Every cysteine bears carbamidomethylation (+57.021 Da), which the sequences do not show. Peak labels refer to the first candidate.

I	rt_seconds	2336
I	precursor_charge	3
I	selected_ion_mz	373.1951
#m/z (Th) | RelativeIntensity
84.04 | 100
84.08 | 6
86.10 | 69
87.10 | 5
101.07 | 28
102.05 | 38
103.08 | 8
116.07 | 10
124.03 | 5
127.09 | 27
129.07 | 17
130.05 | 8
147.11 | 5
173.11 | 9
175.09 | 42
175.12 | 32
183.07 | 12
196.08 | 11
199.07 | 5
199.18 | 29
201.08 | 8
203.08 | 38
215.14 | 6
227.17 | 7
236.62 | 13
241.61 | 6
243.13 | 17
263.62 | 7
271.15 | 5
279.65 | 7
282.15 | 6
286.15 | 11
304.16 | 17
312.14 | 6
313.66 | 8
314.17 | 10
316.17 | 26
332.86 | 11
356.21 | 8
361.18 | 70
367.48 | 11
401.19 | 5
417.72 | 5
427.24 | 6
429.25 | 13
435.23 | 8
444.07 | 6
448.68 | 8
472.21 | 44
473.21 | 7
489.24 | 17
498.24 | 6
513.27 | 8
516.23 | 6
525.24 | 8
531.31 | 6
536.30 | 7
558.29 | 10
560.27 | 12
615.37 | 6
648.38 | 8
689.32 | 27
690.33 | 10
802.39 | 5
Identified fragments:
175.12 y1 +R
304.16 y2 +E
361.18 y3 +G
489.24 y4 +Q
560.27 y5 +A
689.32 y6 +E
802.39 y7 +L
203.08 b2 +AM
316.17 b3 +I
429.25 b4 +L
558.29 b5 +E
286.15 y2-H2O
472.21 y4-NH3
175.09 a2
199.18 internal IL-CO
201.08 internal EA
227.17 internal IL
243.13 internal LE
314.17 internal LEA
84.04 immonium E-H2O
86.10 immonium L/I
101.07 immonium Q
102.05 immonium E
Top hit: AMILEAQGER - high, 99%
Modified residues: none; Calculated monoisotopic mass: 1116.5597 Da; Matched intensity: 67%; Bonds covered: 8 of 9; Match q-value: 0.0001; Protein match: Phosphoesterase (hflC, I3R2N0); Protein positions: 196-205; Species: Haloferax mediterranei

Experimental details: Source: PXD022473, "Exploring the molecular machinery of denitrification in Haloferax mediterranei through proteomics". The material is from Haloferax mediterranei ATCC 33500. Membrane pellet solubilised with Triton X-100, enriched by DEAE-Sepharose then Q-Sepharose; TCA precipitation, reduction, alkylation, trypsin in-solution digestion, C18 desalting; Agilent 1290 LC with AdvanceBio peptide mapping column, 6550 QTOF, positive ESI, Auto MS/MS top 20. Proteins were subjected to digestion with trypsin. The technique used to fragment the peptides was CID.